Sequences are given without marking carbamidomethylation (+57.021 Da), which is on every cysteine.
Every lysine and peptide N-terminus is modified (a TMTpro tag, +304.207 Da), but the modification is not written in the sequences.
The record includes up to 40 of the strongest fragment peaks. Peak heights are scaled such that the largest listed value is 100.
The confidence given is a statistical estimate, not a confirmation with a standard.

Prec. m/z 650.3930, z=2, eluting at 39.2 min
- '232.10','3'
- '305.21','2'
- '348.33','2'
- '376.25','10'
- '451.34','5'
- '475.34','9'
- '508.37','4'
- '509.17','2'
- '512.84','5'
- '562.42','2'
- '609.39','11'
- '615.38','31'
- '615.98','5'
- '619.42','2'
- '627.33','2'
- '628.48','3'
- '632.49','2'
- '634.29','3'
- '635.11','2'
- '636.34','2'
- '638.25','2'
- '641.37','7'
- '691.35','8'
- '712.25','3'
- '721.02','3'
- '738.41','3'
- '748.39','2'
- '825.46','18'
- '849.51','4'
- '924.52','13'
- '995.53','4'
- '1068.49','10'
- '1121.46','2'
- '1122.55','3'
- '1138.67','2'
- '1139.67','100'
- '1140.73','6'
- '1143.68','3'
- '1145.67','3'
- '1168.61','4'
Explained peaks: y1 (451.34) | y3 (609.39) | y4 (738.41) | y5 (825.46) | y6 (924.52) | b1 (376.25) | b2 (475.34) | b3 (562.42) | b4 (691.35) | b5 (748.39) | b6 (849.51) | a1 (348.33) | precursor-H2O^2 (641.37)
Suggested sequence: AVSEGTK
Confidence in the match: 99%
Formula: C44[13C]14H100N10[15N]4O18
Precursor error: +1.8 ppm
Bonds covered: 6 of 6
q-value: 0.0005
Neutral mass: 1298.771 Da

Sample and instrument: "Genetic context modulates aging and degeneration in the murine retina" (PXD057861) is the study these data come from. Sample from Mus musculus. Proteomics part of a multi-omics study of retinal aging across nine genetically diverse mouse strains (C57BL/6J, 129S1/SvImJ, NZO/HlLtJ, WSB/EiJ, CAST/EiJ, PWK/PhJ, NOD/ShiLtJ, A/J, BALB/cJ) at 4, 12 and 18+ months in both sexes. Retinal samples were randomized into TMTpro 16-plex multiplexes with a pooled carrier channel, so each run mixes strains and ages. Sample conditions: material: retina; mixed conditions: nine mouse strains at 4, 12 and 18 months, both sexes, plus pooled carrier channel. Peptides were generated by digestion with trypsin. The fragmentation method was CID, and the measurements were made on Orbitrap Eclipse. Fragment m/z values are accurate only to about 0.5.